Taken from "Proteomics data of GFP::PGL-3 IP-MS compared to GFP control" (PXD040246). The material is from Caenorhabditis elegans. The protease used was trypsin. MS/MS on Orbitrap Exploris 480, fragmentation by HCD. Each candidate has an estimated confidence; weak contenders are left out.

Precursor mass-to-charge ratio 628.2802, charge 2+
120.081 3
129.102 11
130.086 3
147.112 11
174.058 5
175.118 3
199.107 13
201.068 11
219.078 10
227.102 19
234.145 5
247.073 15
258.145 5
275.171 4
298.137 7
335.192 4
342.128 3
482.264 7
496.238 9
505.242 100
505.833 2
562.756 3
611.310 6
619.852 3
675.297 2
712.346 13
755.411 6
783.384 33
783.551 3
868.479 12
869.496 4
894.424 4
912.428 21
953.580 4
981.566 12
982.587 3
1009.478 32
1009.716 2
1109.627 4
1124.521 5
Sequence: MDPEATEFTSK, 0.99
Chemical formula: C53H82N12O21S; Calculated monoisotopic mass: 1254.5438 Da; Error: +1.6 ppm; Intensity explained: 78%; Bonds covered: 9 of 10; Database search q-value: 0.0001; Protein: Probable replication factor A 73 kDa subunit (rpa-1, Q19537); Location: 363-373; Neutral mass: 1254.546 Da; Order taken from the database: T6-E7
Fragment assignments:
* 147.112 = y1
* 234.145 = y2
* 335.192 = y3
* 482.264 = y4
* 712.346 = y6
* 783.384 = y7
* 912.428 = y8
* 1009.478 = y9
* 505.242 = y9(2+)
* 562.756 = y10(2+)
* 247.073 = b2
* 129.102 = y1-H2O
* 130.086 = y1-NH3
* 894.424 = y8-H2O
* 496.238 = y9-H2O(2+)
* 219.078 = a2
* 199.107 = internal PE-CO
* 227.102 = internal PE
* 298.137 = internal PEA
* 342.128 = internal DPE
* 675.297 = internal PEATEF
* 120.081 = imm F